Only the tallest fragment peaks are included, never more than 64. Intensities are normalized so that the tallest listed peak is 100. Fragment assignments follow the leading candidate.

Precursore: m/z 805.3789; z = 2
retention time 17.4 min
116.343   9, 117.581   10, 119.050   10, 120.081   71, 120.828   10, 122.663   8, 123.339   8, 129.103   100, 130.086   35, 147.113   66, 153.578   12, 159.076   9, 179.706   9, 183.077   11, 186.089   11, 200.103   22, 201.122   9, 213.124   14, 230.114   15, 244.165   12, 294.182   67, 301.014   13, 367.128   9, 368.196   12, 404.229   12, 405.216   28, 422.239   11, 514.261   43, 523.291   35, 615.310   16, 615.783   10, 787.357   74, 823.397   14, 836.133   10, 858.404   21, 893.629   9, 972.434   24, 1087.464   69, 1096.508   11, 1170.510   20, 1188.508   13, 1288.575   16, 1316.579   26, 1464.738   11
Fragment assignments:
y1: 147.113
y2: 294.182
y3: 422.239
y4: 523.291
y7: 823.397
y10: 1096.508
b4: 514.261
b5: 615.310
b7: 787.357
b8: 858.404
b9: 972.434
b10: 1087.464
b11: 1188.508
b12: 1316.579
y1-H2O: 129.103
y1-NH3: 130.086
y3-H2O: 404.229
y3-NH3: 405.216
b3-NH3: 368.196
b11-H2O: 1170.510
a12: 1288.575
internal TG: 159.076
internal AN: 186.089
internal SL: 201.122
internal TQ: 230.114
immonium F: 120.081
Candidate: [Formyl]-RSLETGDANDTQFK [0.80]
Measured neutral mass: 1608.743 Da

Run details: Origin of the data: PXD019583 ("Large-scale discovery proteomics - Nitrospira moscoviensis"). The specimen is from Nitrospira moscoviensis. Recorded for this sample: strain: M-1; genome: NZ_CP011801.1; material: cells; medium: NOB mineral salts medium with nitrite; setting: membrane bioreactor, steady state; extract: membrane protein fraction (DDM solubilised). Digestion: trypsin. The mass spectrometer used for acquisition was Q Exactive.